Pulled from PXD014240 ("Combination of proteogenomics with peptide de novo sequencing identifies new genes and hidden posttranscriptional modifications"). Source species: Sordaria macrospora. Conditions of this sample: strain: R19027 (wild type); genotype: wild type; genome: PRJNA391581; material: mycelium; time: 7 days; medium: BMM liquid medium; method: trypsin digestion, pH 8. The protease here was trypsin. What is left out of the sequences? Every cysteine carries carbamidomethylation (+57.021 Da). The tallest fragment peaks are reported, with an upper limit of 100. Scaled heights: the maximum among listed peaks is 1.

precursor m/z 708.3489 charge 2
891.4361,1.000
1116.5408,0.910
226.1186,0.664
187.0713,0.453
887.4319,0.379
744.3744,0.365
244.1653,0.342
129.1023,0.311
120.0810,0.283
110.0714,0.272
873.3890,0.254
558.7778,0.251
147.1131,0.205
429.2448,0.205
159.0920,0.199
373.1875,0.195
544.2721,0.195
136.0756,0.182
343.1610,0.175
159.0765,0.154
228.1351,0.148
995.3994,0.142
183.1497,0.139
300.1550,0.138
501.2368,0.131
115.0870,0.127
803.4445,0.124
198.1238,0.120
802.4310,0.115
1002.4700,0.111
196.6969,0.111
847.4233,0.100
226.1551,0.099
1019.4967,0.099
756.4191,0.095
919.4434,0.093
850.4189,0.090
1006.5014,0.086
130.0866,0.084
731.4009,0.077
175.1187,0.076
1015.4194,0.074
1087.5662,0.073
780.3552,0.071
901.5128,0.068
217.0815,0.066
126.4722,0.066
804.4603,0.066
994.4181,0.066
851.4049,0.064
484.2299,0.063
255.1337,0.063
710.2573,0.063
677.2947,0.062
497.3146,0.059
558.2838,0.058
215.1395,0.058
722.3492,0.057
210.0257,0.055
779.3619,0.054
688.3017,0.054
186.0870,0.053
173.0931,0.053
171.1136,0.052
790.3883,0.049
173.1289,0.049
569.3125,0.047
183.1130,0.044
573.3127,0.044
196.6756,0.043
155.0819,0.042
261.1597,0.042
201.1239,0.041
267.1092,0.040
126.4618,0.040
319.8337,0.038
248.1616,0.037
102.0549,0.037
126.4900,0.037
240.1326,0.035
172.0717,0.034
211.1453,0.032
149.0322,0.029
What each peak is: 147.1131 is y1; 244.1653 is y2; 429.2448 is y4; 558.2838 is y5; 744.3744 is y6; 891.4361 is y7; 1019.4967 is y8; 1116.5408 is y9; 558.7778 is y9++; 187.0713 is b2; 300.1550 is b3; 129.1023 is y1-H2O; 130.0866 is y1-NH3; 226.1551 is y2-H2O; 1002.4700 is y8-NH3; 159.0765 is a2; 183.1497 is internal-LP-CO; 186.0870 is internal-GQ; 198.1238 is internal-PQ-CO; 211.1453 is internal-LP; 226.1186 is internal-PQ; 373.1875 is internal-PQF; 102.0549 is immonium E; 120.0810 is immonium F; 159.0920 is immonium W
Top candidate: DALPQFWEGQPK (prob. 99%)
Modified residues: none | Molecular formula: C66H94N16O19 | Calculated monoisotopic mass: 1414.6881 Da | Error: -3.4 ppm | Matched intensity: 57% | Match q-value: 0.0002 | Protein match: Uncharacterized protein (SMACR_09746, A0A8S8ZDP1) | Location: 12-23 | Residues the ladder does not order: D1-A2, G9-Q10